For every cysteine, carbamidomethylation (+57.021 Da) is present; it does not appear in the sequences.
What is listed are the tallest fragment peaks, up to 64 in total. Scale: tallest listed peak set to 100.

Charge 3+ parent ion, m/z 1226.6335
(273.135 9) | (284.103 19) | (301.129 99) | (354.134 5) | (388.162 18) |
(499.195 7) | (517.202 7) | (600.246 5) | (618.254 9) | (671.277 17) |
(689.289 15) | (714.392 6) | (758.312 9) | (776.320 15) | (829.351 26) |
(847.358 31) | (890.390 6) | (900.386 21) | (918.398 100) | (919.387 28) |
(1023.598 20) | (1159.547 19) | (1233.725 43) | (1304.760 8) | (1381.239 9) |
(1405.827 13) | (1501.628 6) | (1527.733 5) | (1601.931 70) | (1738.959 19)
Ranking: {"YHSETASAAPAAASDAPAQAAHPVTAPIPVIGSQPVAR": "90%"}
Mods: none
Chemical formula: C161H253N47O52
Mass error: +5.1 ppm
Explained intensity: 84%
Cleavages seen: 15 of 37
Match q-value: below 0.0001
Measured neutral mass: 3676.879 Da
Order taken from the database: Y1-H2, P10-A16, P17-H22, P23-V24, P27-I28, P29-I31, G32-R38
Identified fragments: {"714.39": "y7+", "1023.60": "y10+", "1233.73": "y12+", "1304.76": "y13+", "1405.83": "y14+", "1601.93": "y16+", "301.13": "b2+", "388.16": "b3+", "517.20": "b4+", "618.25": "b5+", "689.29": "b6+", "776.32": "b7+", "847.36": "b8+", "918.40": "b9+", "1501.63": "b16+", "499.20": "b4-H2O+", "600.25": "b5-H2O+", "671.28": "b6-H2O+", "758.31": "b7-H2O+", "829.35": "b8-H2O+", "900.39": "b9-H2O+", "890.39": "b19-H2O++", "273.14": "a2+"}

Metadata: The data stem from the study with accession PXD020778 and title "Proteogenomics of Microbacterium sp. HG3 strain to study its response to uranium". The sample material stems from Microbacterium sp. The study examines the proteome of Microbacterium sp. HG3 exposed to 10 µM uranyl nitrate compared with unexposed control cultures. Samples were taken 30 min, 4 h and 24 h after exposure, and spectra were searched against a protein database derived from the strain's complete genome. Recorded for this sample: strain: HG3. Digestion of the proteins employed trypsin. Instrument used: Q Exactive HF.